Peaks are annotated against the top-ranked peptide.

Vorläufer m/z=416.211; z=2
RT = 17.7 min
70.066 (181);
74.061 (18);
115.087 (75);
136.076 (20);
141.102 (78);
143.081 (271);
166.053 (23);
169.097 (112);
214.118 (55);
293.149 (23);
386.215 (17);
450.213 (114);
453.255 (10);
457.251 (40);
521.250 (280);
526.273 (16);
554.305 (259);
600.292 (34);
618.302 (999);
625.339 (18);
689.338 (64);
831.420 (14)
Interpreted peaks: y(1) +M[+15.9949] = 166.05; y(4) +GRA = 450.21; y(5) +A = 521.25; y(6) +P = 618.30; y(7) +A = 689.34; b(2) +AA = 143.08; b(3) +A = 214.12; y(4)-CH4SO = 386.22; y(5)-CH4SO = 457.25; y(6)-CH4SO = 554.31; y(7)-CH4SO = 625.34; a(2) = 115.09; int(AP-CO) = 141.10; int(AP) = 169.10; int(PAGRA) = 453.26; imm. P = 70.07
Best candidate: AAAPAGRAM[+15.9949] (very high, 99%)
Share of listed intensity explained: 95%
Cleavages seen: 5 of 8
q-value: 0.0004
Organism: Homo sapiens

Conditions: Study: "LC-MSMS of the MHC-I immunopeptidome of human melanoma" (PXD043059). The sample is from Homo sapiens. The sample: extract: MHC class I immunoprecipitated peptides. Protease digestion: not performed. Which instrument? orbitrap.